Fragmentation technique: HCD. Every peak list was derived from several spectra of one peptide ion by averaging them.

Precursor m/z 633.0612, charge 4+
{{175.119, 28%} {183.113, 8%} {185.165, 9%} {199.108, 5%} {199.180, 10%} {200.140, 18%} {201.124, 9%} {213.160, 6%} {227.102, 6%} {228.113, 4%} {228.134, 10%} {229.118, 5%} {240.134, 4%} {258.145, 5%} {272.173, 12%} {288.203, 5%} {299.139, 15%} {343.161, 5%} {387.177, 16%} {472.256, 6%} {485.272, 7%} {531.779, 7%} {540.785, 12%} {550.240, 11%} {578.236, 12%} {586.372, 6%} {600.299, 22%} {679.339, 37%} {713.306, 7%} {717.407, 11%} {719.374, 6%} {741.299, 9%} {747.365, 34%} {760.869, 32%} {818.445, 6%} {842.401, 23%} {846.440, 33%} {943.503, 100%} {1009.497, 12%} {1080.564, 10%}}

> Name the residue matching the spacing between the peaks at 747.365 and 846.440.
Gap: 99.075 | Match: valine (V) | Residue mass: 99.068

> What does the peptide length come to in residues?
The peptide is 21 residues long.

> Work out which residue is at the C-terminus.
R (arginine).

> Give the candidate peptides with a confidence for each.
KENIDFVYYGGYHPEMGQILR
Estimated probability: 99%
Competing matches: n/a

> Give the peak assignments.
175.119 y1
288.203 y2
586.372 y5
717.407 y6
943.503 y8
472.256 y8^2+
1080.564 y9
540.785 y9^2+
679.339 y12^2+
760.869 y13^2+
258.145 b2
485.272 b4
600.299 b5
747.365 b6
846.440 b7
1009.497 b8
842.401 b14^2+
531.779 y9-H2O^2+
240.134 b2-H2O
719.374 a6
818.445 a7
199.108 internal-PE-CO
200.140 internal-NI-CO
201.124 internal-ID-CO
227.102 internal-PE
228.134 internal-NI
229.118 internal-ID
343.161 internal-NID

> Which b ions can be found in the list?
b2, b4, b5, b6, b7, b8 and b14.